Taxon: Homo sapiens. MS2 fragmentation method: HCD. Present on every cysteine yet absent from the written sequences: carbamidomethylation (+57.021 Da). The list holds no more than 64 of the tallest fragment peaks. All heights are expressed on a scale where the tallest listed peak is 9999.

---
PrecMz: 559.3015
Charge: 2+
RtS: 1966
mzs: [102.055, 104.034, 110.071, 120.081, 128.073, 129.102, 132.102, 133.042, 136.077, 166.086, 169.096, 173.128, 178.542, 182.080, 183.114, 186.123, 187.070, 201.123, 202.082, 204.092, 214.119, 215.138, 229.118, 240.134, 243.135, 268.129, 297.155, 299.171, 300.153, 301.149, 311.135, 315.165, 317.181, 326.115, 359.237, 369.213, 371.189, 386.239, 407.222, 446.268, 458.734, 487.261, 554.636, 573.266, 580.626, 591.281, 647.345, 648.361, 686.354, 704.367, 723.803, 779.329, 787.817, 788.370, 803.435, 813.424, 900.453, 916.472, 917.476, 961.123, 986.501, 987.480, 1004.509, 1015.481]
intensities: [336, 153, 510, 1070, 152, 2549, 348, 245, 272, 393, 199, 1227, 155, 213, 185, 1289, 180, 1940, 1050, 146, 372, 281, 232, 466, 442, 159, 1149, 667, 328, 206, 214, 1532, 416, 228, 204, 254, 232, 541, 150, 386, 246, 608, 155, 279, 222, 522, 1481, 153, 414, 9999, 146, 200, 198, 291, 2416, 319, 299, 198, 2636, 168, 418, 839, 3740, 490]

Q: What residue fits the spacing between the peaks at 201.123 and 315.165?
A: The gap comes to 114.042. The residue that fits is asparagine (N), residue mass 114.043.

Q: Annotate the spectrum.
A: 132.102 = y1 | 359.237 = y3 | 446.268 = y4 | 647.345 = y6 | 704.367 = y7 | 803.435 = y8 | 917.476 = y9 | 1004.509 = y10 | 201.123 = b2 | 315.165 = b3 | 986.501 = b10 | 686.354 = y7-18 | 900.453 = y9-17 | 987.480 = y10-17 | 183.114 = b2-18 | 297.155 = b3-18 | 173.128 = a2 | 186.123 = int(NV-28) | 202.082 = int(SN) | 214.119 = int(NV) | 301.149 = int(SNV)

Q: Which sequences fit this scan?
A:
- ISNVGSNSARL - confident

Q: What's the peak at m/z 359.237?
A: The annotation at m/z 359.237 is y3, which stands for the last 3 residues (ARL), charge 1+.

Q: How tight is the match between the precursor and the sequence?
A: The calculated m/z comes out at 559.3016, for an error of -0.3 ppm.

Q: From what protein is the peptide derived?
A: Collagen alpha-1(XIV) chain (COL14A1, Q05707), residues 543 to 553.

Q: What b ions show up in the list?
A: b2, b3 and b10.